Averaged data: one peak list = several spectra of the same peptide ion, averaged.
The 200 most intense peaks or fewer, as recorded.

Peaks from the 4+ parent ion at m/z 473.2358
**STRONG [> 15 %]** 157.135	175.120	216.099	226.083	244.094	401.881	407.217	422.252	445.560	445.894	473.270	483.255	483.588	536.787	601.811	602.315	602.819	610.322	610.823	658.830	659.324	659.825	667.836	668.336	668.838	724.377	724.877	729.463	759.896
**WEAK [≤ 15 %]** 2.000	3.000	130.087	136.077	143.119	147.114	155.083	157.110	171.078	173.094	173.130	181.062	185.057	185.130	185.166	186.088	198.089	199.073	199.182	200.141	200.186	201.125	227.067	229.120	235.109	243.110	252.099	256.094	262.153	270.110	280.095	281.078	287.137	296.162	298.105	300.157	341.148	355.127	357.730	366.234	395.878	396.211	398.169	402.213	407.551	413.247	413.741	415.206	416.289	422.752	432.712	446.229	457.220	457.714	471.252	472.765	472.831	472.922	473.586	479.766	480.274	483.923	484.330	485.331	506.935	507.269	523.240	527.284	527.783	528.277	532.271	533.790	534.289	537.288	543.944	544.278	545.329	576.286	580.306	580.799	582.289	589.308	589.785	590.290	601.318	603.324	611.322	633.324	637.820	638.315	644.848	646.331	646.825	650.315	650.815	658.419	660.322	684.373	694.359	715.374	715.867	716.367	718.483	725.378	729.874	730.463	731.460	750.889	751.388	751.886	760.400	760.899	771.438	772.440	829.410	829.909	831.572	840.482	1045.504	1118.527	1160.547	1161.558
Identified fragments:
  175.120 y1
  201.125 y4^3
  357.730 y5^2
  422.252 y6^2
  479.766 y7^2
  536.787 y8^2
  610.322 y9^2
  407.217 y9^3
  667.836 y10^2
  445.560 y10^3
  724.377 y11^2
  483.255 y11^3
  759.896 y12^2
  506.935 y12^3
  243.110 b3
  157.110 y1-18
  413.247 y6-18^2
  413.741 y6-17^2
  471.252 y7-17^2
  527.783 y8-18^2
  528.277 y8-17^2
  601.318 y9-18^2
  601.811 y9-17^2
  658.830 y10-18^2
  659.324 y10-17^2
  715.374 y11-18^2
  715.867 y11-17^2
  750.889 y12-18^2
  751.388 y12-17^2
  226.083 b3-17
  355.127 b4-17
  157.135 internal AI-28
  185.130 internal AI
  186.088 internal AN
  216.099 internal NE-28
  229.120 internal ID
  244.094 internal NE
  300.157 internal AID
  407.551 y9^3 iso1
  422.752 y6^2 iso1
  445.894 y10^3 iso1
  446.229 y10^3 iso2
  480.274 y7^2 iso1
  483.588 y11^3 iso1
  483.923 y11^3 iso2
  507.269 y12^3 iso1
  537.288 y8^2 iso1
  602.315 y9-17^2 iso1
  602.819 y9-17^2 iso2
  603.324 y9-17^2 iso3
  610.823 y9^2 iso1
  611.322 y9^2 iso2
  659.825 y10-17^2 iso1
  660.322 y10-17^2 iso2
  668.336 y10^2 iso1
  668.838 y10^2 iso2
  716.367 y11-17^2 iso1
  724.877 y11^2 iso1
  725.378 y11^2 iso2
  751.886 y12-17^2 iso1
  760.400 y12^2 iso1
  760.899 y12^2 iso2
Candidate: GANEAIDFNDELRNRR
ID confidence: 0.99
PTMs: none; Elemental formula: C77H124N28O28; Monoisotopic mass: 1888.9140 Da; Bond coverage: 11 of 15; Taxon: Escherichia coli; Order taken from the database: G1-N3, R13-R15

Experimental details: Biological source: Escherichia coli. Fragmentation type: HCD.